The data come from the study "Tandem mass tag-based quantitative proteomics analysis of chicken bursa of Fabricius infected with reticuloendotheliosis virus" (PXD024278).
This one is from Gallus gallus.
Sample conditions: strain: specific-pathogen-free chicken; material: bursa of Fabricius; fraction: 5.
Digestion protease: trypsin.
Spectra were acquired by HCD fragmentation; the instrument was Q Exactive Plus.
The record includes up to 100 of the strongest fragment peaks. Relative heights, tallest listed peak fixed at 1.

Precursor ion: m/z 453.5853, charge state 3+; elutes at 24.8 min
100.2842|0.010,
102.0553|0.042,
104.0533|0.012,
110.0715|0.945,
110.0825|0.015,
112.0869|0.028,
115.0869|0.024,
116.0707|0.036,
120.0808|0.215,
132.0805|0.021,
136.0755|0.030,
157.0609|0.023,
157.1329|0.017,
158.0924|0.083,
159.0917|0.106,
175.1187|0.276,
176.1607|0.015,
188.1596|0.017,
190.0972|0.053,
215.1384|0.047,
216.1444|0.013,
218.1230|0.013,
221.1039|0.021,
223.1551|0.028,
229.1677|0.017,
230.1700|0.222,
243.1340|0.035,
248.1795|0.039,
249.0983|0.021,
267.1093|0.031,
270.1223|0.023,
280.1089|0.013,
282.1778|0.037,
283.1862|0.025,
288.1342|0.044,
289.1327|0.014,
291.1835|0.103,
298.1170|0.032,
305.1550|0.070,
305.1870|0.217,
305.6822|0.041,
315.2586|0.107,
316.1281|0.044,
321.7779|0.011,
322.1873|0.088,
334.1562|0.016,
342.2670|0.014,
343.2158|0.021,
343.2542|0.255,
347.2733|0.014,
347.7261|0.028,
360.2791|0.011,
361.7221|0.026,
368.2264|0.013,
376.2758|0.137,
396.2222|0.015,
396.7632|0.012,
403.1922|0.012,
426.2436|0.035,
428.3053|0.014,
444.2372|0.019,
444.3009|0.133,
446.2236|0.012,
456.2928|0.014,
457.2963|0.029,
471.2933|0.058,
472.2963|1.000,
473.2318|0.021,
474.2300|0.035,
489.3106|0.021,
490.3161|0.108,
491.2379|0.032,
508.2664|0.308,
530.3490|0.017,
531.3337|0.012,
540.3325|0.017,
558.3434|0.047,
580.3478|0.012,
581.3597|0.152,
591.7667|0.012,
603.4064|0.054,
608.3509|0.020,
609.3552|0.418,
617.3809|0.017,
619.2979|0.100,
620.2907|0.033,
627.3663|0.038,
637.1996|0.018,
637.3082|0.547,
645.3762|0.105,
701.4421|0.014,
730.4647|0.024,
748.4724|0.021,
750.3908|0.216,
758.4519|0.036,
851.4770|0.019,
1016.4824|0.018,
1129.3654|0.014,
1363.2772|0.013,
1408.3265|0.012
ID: (tmt)-IEHIEWFR
Confidence: 0.99
Competing matches: none
Modified residues: a TMT 6/10/11-plex tag on the N-terminus; Theoretical neutral mass: 1357.7346 Da; Precursor error: -0.4 ppm; Organism: Gallus gallus; Measured neutral mass: 1357.734 Da
Interpreted peaks: {"imm(E)": 102.0553, "imm(H)": 110.0715, "imm(R-NH3)": 112.0869, "imm(F)": 120.0808, "y1-NH3": 158.0924, "imm(W)": 159.0917, "y1": 175.1187, "IE-CO internal": 215.1384, "IE-CO internal iso1": 216.1444, "whole tag": 230.1700, "IE internal": 243.1340, "EH-H2O internal": 249.0983, "EH internal": 267.1093, "EW-CO internal": 288.1342, "EW-H2O internal": 298.1170, "a1": 315.2586, "EW internal": 316.1281, "y2": 322.1873, "WF internal": 334.1562, "b1": 343.2542, "b4(2+)": 361.7221, "b5(2+)": 426.2436, "a2": 444.3009, "b2": 472.2963, "y3-NH3": 491.2379, "y3": 508.2664, "a3": 581.3597, "b3": 609.3552, "y4-H2O": 619.2979, "y4": 637.3082, "y5": 750.3908, "b5": 851.4770}